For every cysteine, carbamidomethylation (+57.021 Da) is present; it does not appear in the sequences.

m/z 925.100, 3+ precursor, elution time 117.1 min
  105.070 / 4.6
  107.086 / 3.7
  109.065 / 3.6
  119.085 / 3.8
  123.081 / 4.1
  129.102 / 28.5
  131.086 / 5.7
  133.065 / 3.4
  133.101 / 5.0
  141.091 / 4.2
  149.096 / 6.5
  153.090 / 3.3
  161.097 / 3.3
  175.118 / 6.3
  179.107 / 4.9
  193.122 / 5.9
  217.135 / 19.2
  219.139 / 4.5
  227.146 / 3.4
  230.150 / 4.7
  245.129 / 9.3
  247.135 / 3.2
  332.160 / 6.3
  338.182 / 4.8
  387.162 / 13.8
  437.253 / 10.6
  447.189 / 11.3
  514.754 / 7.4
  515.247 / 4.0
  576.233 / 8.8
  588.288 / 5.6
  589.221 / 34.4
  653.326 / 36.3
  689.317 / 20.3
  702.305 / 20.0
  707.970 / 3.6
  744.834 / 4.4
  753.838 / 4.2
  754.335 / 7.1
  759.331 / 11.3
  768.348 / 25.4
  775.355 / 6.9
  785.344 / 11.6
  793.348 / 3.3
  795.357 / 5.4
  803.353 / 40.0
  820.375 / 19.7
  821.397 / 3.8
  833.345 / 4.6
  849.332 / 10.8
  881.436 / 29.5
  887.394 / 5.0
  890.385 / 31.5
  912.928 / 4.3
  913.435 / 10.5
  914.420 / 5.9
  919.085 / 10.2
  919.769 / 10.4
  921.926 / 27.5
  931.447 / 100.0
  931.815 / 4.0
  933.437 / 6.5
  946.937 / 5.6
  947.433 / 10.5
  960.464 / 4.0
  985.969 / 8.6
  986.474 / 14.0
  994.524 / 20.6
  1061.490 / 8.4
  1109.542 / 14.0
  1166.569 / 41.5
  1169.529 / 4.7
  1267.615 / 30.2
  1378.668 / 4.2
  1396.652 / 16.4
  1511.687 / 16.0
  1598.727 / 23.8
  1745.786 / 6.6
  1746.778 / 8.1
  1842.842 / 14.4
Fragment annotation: y1+ = 175.118, int(PF-CO) = 217.135, int(TK) = 230.150, int(PF) = 245.129, int(PFS) = 332.160, y2+ = 338.182, b3+ = 387.162, y3+ = 437.253, int(PFSD) = 447.189, b9++ = 514.754, int(PFSDE) = 576.233, b10++ = 588.288, b5+ = 589.221, y5+ = 653.326, b12++ = 689.317, b6+ = 702.305, b13-H2O++ = 744.834, b13++ = 753.838, b13++ M+1 = 754.335, y6+ = 768.348, a7+ = 775.355, b7-H2O+ = 785.344, b14-H2O++ = 795.357, b7+ = 803.353, y7+ = 881.436, b16++ = 890.385, b8-H2O+ = 913.435, b8-NH3+ = 914.420, y16++ = 921.926, b8+ = 931.447, b17++ = 946.937, b17++ M+1 = 947.433, y17++ = 985.969, y17++ M+1 = 986.474, y8+ = 994.524, y9+ = 1109.542, y10+ = 1166.569, y11+ = 1267.615, y12+ = 1396.652, y13+ = 1511.687, y14+ = 1598.727, y15+ = 1745.786, y15+ M+1 = 1746.778, y16+ = 1842.842
Peptide: RDDSDLTKPFSDETGDIIDSEVYR
Posterior probability: 0.99
Not ruled out: none
Elemental formula: C117H181N31O47 | Calculated monoisotopic mass: 2772.2726 Da | Matched intensity: 77% | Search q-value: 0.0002 | Taxon: Saccharomyces cerevisiae | Precursor neutral mass: 2772.278 Da

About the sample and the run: The origin of the sample is Saccharomyces cerevisiae. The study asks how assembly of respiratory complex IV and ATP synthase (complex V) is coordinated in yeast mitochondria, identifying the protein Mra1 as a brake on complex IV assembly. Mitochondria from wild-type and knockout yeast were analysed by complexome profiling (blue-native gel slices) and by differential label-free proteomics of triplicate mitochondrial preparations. Sample details: material: mitochondria. Proteolytic enzyme: trypsin. The instrument was Orbitrap Exploris 480.